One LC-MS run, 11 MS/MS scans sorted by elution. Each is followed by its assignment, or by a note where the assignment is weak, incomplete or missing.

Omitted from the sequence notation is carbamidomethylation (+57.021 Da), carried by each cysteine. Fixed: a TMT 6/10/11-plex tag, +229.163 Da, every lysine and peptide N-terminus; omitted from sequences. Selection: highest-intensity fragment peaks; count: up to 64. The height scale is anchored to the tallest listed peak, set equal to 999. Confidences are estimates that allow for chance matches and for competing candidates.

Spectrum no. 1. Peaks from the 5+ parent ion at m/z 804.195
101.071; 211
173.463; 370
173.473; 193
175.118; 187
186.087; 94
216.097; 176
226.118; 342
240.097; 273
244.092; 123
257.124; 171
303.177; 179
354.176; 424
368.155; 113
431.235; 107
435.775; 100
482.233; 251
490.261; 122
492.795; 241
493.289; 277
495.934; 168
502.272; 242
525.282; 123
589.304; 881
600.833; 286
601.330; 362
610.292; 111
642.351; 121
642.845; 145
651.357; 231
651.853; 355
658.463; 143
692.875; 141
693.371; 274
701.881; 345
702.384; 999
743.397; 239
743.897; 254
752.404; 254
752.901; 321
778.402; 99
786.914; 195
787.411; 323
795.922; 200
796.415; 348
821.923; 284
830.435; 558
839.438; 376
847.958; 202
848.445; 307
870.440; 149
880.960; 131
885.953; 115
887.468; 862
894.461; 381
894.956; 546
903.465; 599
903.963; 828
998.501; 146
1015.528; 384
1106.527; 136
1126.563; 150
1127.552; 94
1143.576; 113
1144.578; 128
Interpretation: AKPNDSETTTSSQPQQQ[+0.9840]QSQDQQQGQLSAQQR
Estimated confidence: unlikely
Not ruled out: AKPNDSETTTSSQPQ[+0.9840]QQQSQDQQQGQLSAQQR, unlikely; AKPNDSETTTSSQPQQ[+0.9840]QQSQDQQQGQLSAQQR, unlikely; AKPNDSETTTSSQPQQQQ[+0.9840]SQDQQQGQLSAQQR, unlikely
Assigned peaks, assuming the first: 175.118: y1, 303.177: y2, 431.235: y3, 502.272: y4, 589.304: y5, 702.384: y6, 887.468: y8, 1015.528: y9, 1143.576: y10, 1106.527: y19++, 658.463: b2, 492.795: b5++, 600.833: b7++, 651.357: b8++, 701.881: b9++, 752.404: b10++, 795.922: b11++, 839.438: b12++, 903.465: b13++, 1144.578: b17++, 870.440: y8-NH3, 998.501: y9-NH3, 1126.563: y10-NH3, 642.351: b8-H2O++, 642.845: b8-NH3++, 692.875: b9-H2O++, 693.371: b9-NH3++, 743.397: b10-H2O++, 743.897: b10-NH3++, 786.914: b11-H2O++, 787.411: b11-NH3++, 894.461: b13-H2O++, 894.956: b13-NH3++, 186.087: internal QG, 216.097: internal SQ, 226.118: internal QP, 244.092: internal QD, 257.124: internal QQ, 354.176: internal QPQ, 482.233: internal QPQQ, 101.071: Imm-Q, 601.330: b7++ isotope, 752.901: b10++ isotope, 903.963: b13++ isotope

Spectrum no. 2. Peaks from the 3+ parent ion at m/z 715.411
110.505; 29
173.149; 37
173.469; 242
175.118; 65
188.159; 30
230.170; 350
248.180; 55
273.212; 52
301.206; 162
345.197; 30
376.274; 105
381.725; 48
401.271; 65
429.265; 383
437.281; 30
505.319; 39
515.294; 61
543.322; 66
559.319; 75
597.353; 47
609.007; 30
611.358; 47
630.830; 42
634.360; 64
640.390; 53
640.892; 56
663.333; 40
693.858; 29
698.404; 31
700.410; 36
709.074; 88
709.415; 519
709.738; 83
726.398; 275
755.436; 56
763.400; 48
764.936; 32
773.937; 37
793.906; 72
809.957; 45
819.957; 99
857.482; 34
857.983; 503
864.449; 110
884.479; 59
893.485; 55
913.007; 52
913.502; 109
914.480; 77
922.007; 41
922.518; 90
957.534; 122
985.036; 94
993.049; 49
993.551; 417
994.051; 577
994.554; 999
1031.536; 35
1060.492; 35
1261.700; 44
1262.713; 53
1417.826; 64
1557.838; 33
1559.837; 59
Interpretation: AQPAEPVKTEEEK selected as M+1
Estimated confidence: confident
Order taken from the database: P3-A4, P6-V7
Assigned peaks: 376.274: y1, 505.319: y2, 634.360: y3, 763.400: y4, 864.449: y5, 611.358: y6++, 1417.826: y8, 709.415: y8++, 773.937: y9++, 857.983: y11++, 922.007: y12++, 301.206: b1, 429.265: b2, 597.353: b4, 726.398: b5, 922.518: b7, 640.390: b8++, 755.436: b10++, 819.957: b11++, 884.479: b12++, 700.410: y8-H2O++, 764.936: y9-H2O++, 913.007: y12-H2O++, 913.502: y12-NH3++, 273.212: a1, 401.271: a2, 698.404: a5, 709.074: prec-H2O+++, 230.170: whole tag, 640.892: b8++ isotope

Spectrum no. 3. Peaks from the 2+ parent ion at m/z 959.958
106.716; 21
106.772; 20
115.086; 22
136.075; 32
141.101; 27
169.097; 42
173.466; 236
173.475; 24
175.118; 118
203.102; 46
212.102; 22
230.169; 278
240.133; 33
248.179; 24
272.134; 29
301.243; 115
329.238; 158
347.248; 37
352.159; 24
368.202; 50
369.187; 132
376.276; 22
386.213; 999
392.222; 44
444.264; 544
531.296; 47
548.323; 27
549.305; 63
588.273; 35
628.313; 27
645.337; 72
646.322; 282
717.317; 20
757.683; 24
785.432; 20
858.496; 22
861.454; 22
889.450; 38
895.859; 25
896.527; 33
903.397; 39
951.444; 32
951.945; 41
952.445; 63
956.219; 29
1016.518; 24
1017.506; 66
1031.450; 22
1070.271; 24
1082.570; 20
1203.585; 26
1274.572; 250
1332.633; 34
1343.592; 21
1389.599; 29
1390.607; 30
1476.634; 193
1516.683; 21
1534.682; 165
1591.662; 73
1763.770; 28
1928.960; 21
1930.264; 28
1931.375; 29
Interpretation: VN[+0.9840]SNGSVQWESDPNR
Estimated confidence: possible
Not ruled out: VNSN[+0.9840]GSVQWESDPNR, possible
Assigned peaks, assuming the first: 175.118: y1, 386.213: y3, 588.273: y5, 717.317: y6, 903.397: y7, 1031.450: y8, 1274.572: y11, 329.238: b1, 444.264: b2, 531.296: b3, 645.337: b4, 1016.518: b8, 272.134: y2-NH3, 368.202: y3-H2O, 369.187: y3-NH3, 628.313: b4-NH3, 1516.683: b12-NH3, 301.243: a1, 951.444: prec-NH3++, 212.102: internal PN, 230.169: whole tag, 951.945: prec-NH3++ isotope, 952.445: prec-NH3++ 2nd isotope

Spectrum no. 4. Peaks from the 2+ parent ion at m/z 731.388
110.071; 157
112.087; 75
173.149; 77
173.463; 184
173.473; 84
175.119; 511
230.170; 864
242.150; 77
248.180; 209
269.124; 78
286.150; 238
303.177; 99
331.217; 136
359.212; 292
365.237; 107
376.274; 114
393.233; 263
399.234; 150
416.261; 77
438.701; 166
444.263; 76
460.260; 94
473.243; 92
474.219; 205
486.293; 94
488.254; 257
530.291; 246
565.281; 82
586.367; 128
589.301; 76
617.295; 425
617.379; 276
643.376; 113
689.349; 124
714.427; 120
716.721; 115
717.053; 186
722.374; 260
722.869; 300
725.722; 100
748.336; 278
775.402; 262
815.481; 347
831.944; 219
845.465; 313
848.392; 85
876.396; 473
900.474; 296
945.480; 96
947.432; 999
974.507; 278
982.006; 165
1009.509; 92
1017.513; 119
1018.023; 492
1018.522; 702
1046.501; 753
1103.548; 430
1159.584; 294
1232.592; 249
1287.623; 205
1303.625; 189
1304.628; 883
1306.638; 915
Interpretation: EEEMQAVIQR
Estimated confidence: probable
Order taken from the database: none
Assigned peaks: 175.119: y1, 303.177: y2, 416.261: y3, 586.367: y5, 714.427: y6, 845.465: y7, 974.507: y8, 1103.548: y9, 359.212: b1, 488.254: b2, 617.295: b3, 748.336: b4, 876.396: b5, 947.432: b6, 1046.501: b7, 1159.584: b8, 286.150: y2-NH3, 399.234: y3-NH3, 331.217: a1, 460.260: a2, 589.301: a3, 722.374: prec-H2O++, 722.869: prec-NH3++, 242.150: internal IQ, 112.087: Imm-R-NH3, 230.170: whole tag

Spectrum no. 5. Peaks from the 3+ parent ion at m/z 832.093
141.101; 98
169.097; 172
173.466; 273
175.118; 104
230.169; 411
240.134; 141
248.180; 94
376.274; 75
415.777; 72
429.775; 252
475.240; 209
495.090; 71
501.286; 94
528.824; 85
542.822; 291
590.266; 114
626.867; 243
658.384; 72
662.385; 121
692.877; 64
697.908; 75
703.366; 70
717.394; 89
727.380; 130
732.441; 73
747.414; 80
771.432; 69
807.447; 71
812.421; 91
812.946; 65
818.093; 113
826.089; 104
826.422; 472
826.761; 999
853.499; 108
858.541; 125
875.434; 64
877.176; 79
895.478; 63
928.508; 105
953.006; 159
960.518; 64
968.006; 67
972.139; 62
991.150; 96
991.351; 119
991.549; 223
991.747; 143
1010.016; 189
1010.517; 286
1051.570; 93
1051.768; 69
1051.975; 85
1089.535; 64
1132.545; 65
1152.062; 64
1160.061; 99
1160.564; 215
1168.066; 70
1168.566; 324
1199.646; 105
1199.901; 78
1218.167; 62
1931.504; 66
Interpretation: GESQTNIEITKEDDWNR selected as M+1
Estimated confidence: unlikely
Not ruled out: GESQTN[+0.9840]IEITKEDDWNR, unlikely
Assigned peaks, assuming the first: 175.118: y1, 475.240: y3, 590.266: y4, 703.366: y9++, 1010.016: b14++, 826.089: prec-NH3+++, 230.169: whole tag, 826.422: prec-NH3+++ isotope, 826.761: prec-NH3+++ 2nd isotope, 1010.517: b14++ isotope

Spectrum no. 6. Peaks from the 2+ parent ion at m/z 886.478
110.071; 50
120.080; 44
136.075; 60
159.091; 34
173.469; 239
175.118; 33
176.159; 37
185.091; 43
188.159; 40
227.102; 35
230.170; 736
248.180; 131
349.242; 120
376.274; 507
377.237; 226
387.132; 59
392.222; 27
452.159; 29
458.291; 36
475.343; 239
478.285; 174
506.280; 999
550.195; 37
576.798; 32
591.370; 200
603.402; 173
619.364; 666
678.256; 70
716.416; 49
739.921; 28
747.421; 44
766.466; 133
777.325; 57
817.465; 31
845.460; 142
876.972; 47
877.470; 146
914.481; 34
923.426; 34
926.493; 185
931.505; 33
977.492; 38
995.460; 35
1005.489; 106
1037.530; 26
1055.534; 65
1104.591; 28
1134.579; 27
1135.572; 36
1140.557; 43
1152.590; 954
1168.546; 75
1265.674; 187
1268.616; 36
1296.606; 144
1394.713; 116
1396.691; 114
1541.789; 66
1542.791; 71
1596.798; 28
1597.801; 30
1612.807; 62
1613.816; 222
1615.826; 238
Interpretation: FELPECYQVK selected as M+1
Estimated confidence: confident
Order taken from the database: none
Assigned peaks: 376.274: y1, 475.343: y2, 603.402: y3, 766.466: y4, 926.493: y5, 1055.534: y6, 1152.590: y7, 576.798: y7++, 1265.674: y8, 1394.713: y9, 377.237: b1, 506.280: b2, 619.364: b3, 716.416: b4, 845.460: b5, 1005.489: b6, 1168.546: b7, 1296.606: b8, 1037.530: y6-H2O, 1134.579: y7-H2O, 1135.572: y7-NH3, 349.242: a1, 478.285: a2, 591.370: a3, 817.465: a5, 977.492: a6, 1140.557: a7, 1268.616: a8, 876.972: prec-H2O++, 877.470: prec-NH3++, 227.102: internal PE, 387.132: internal PEC, 452.159: internal CYQ, 550.195: internal PECY, 678.256: internal PECYQ, 777.325: internal PECYQV, 120.080: Imm-F, 136.075: Imm-Y, 230.170: whole tag

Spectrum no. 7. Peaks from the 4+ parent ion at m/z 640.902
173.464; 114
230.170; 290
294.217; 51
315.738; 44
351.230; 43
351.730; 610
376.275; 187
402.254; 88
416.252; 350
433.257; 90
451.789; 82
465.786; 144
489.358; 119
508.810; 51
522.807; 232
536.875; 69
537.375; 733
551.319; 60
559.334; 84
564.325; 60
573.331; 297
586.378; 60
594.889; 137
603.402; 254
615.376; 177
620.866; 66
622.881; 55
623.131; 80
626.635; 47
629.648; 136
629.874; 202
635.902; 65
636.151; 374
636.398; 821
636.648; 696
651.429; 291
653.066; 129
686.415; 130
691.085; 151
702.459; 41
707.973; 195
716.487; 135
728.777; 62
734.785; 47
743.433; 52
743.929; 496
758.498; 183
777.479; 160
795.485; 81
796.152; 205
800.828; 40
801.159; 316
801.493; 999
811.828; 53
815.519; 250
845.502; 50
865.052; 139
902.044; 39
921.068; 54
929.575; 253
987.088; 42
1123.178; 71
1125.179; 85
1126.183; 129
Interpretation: KDEVNTLLDKLNLK selected as M+1
Estimated confidence: confident
Order taken from the database: none
Assigned peaks: 376.275: y1, 489.358: y2, 603.402: y3, 716.487: y4, 537.375: y5++, 594.889: y6++, 651.429: y7++, 707.973: y8++, 758.498: y9++, 815.519: y10++, 865.052: y11++, 929.575: y12++, 987.088: y13++, 294.217: b1++, 702.459: b2, 351.730: b2++, 416.252: b3++, 465.786: b4++, 522.807: b5++, 573.331: b6++, 629.874: b7++, 686.415: b8++, 743.929: b9++, 615.376: b10+++, 653.066: b11+++, 691.085: b12+++, 728.777: b13+++, 586.378: y3-NH3, 921.068: y12-NH3++, 564.325: b6-H2O++, 620.866: b7-H2O++, 636.151: prec-H2O++++, 636.398: prec-NH3++++, 230.170: whole tag, 636.648: prec-NH3++++ isotope

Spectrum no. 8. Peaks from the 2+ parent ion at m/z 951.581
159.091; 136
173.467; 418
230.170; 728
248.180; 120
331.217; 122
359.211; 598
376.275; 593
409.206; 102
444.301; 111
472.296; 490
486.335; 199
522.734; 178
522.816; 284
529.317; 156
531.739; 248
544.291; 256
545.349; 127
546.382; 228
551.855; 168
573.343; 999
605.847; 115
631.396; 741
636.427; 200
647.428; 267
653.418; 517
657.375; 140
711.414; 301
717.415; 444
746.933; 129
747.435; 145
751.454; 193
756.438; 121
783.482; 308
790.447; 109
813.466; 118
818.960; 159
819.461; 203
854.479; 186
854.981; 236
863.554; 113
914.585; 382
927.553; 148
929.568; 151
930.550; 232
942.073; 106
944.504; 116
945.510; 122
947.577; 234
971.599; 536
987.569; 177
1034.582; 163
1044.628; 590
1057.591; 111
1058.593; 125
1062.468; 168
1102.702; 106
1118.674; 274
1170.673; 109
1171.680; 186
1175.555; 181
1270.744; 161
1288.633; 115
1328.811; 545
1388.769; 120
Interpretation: AGADLVGMILVPGTK selected as M+2
Estimated confidence: likely
Assigned peaks: 376.275: y1, 631.396: y4, 544.291: b4, 657.375: b5, 756.438: b6, 813.466: b7, 944.504: b8, 1057.591: b9, 1170.673: b10, 230.170: whole tag, 945.510: b8 isotope, 1058.593: b9 isotope, 1171.680: b10 isotope

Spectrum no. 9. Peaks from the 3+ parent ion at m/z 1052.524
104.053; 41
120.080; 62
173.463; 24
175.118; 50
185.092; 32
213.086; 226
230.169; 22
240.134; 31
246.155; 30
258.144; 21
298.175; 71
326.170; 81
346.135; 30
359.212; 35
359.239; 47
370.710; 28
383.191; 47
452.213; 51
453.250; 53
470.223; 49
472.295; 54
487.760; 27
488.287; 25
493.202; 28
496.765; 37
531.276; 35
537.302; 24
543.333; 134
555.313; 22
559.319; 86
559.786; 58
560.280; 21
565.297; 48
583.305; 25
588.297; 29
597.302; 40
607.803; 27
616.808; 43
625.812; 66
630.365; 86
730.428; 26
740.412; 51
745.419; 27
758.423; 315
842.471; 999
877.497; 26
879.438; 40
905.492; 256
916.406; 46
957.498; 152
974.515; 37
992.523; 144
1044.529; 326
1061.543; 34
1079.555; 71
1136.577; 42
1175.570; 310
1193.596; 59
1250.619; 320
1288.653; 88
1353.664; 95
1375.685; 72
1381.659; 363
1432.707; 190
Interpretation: ELASQFSSGGGM[+15.9949]PDIGSLMSDPSVAELAR selected as M+1
Estimated confidence: probable
Order taken from the database: P13-I15, S23-V24, A25-E26
Assigned peaks: 175.118: y1, 246.155: y2, 359.239: y3, 559.319: y5, 745.419: y7, 842.471: y8, 957.498: y9, 1044.529: y10, 1175.570: y11, 1288.653: y12, 1375.685: y13, 1432.707: y14, 879.438: y17++, 359.212: b1, 472.295: b2, 543.333: b3, 630.365: b4, 758.423: b5, 905.492: b6, 992.523: b7, 1079.555: b8, 1136.577: b9, 1193.596: b10, 1250.619: b11, 740.412: b5-H2O, 974.515: b7-H2O, 1061.543: b8-H2O, 730.428: a5, 877.497: a6, 185.092: internal PS, 213.086: internal PD, 240.134: internal IGS-H2O, 258.144: internal IGS, 326.170: internal PDI, 383.191: internal PDIG, 470.223: internal PDIGS, 583.305: internal PDIGSL, 104.053: Imm-M, 120.080: Imm-F, 230.169: whole tag

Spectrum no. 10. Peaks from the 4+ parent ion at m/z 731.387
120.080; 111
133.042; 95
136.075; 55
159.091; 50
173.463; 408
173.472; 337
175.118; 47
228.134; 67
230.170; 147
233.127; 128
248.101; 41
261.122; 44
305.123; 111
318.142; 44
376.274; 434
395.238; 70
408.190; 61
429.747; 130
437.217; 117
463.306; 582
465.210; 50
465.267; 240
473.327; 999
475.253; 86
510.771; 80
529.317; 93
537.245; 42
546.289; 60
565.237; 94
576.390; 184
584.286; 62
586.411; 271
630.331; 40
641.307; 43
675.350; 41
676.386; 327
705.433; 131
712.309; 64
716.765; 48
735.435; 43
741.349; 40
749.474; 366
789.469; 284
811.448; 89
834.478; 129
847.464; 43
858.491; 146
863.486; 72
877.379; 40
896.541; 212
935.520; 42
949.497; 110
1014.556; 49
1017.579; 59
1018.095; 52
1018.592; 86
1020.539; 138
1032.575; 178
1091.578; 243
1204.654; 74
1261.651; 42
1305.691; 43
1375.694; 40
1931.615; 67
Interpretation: GLEFLCAALTQNLN[+0.9840]NPTEELSK selected as M+1
Estimated confidence: possible
Not ruled out: GLEFLCAALTQNLNN[+0.9840]PTEELSK selected as M+1, unlikely; GLEFLCAALTQN[+0.9840]LNNPTEELSK selected as M+1, unlikely
Assigned peaks, assuming the first: 376.274: y1, 463.306: y2, 576.390: y3, 705.433: y4, 834.478: y5, 935.520: y6, 1032.575: y7, 1261.651: y9, 529.317: b3, 676.386: b4, 789.469: b5, 949.497: b6, 1020.539: b7, 1091.578: b8, 1204.654: b9, 1305.691: b10, 1014.556: y7-H2O, 120.080: Imm-F, 133.042: Imm-C(cam), 230.170: whole tag

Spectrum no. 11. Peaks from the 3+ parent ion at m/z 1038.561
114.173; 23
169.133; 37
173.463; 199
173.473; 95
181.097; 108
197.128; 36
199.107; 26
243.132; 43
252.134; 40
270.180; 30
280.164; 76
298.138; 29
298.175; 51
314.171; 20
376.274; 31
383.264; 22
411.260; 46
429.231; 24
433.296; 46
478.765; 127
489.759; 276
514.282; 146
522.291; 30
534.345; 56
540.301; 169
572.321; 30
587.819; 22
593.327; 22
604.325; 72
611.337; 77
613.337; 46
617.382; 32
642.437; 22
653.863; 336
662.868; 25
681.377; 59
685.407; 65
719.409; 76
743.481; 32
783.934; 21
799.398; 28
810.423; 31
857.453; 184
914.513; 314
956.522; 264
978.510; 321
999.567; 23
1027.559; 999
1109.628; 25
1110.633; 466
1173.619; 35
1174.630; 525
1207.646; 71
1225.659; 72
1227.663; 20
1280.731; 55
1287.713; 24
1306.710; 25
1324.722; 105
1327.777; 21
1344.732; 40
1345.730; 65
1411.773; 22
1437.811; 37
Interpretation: EGGVLGDVAPTVLEAMGLPVPAEM[+15.9949]TGK selected as M+1
Estimated confidence: confident
Order taken from the database: E1-V4, G6-D7, P10-T11, E14-M16, P19-V20, P21-A22
Assigned peaks: 376.274: y1, 433.296: y2, 534.345: y3, 681.377: y4, 810.423: y5, 978.510: y7, 489.759: y7++, 1174.630: y9, 587.819: y9++, 1287.713: y10, 1344.732: y11, 572.321: b4, 685.407: b5, 857.453: b7, 956.522: b8, 1027.559: b9, 1225.659: b11, 1324.722: b12, 1437.811: b13, 617.382: y4-CH4SO, 914.513: y7-CH4SO, 1110.633: y9-CH4SO, 1280.731: y11-CH4SO, 1411.773: y12-CH4SO, 1207.646: b11-H2O, 1306.710: b12-H2O, 999.567: a9, 169.133: internal PV-CO, 181.097: internal PT-H2O, 197.128: internal PV, 199.107: internal PT, 243.132: internal LE, 270.180: internal GVL, 280.164: internal PTV-H2O, 298.138: internal PAE, 298.175: internal PTV, 314.171: internal LEA, 411.260: internal PTVL, 540.301: internal PTVLE, 611.337: internal PTVLEA, 1345.730: y11 isotope

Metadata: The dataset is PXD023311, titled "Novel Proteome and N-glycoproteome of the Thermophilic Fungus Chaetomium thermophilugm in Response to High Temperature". The sample originates from Thermochaetoides thermophila. Protease: trypsin. The fragmentation method was HCD, and the measurements were made on Q Exactive Plus.